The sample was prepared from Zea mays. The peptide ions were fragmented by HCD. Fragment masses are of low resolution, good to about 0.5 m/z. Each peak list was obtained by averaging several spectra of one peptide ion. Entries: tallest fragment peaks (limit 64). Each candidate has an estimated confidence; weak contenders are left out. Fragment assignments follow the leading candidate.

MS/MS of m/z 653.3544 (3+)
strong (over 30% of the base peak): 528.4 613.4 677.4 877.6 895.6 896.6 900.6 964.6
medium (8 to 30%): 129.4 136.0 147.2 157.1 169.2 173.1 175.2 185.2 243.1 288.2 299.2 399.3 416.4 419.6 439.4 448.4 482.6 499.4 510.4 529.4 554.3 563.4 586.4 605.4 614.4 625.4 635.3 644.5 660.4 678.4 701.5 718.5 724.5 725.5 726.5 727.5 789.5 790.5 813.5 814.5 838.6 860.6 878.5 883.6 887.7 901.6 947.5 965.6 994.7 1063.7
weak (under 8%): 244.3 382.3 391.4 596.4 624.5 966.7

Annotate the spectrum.
175.2 y1+ +R
288.2 y2+ +L
416.4 y3+ +Q
563.4 y4+ +M[Oxidation]
677.4 y5+ +N
790.5 y6+ +L
877.6 y7+ +S
964.6 y8+ +S
1063.7 y9+ +V
528.4 b6+
625.4 b7+ +P
724.5 b8+ +V
391.4 b9++ +G
838.6 b10+ +G
895.6 b11+ +G
448.4 b11++
994.7 b12+ +V
947.5 y8-NH3+
169.2 b2-NH3+
510.4 b6-H2O+
382.3 b9-H2O++
883.6 b19-H2O++
439.4 y7++ or b11-H2O++
529.4 b6+ isotope
678.4 y5+ isotope
725.5 b8+ isotope
878.5 y7+ isotope
896.6 b11+ isotope
965.6 y8+ isotope

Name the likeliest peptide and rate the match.
KGGLATPVGGGVSSLNM[Oxidation]QLR
ID confidence: 99%

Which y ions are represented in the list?
y1, y2, y3, y4, y5, y6, y7, y8 and y9.

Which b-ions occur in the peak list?
b6, b7, b8, b9, b10, b11 and b12.

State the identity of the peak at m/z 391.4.
That's b9++ at m/z 391.4, in other words the first 9 residues (KGGLATPVG), charge 2+.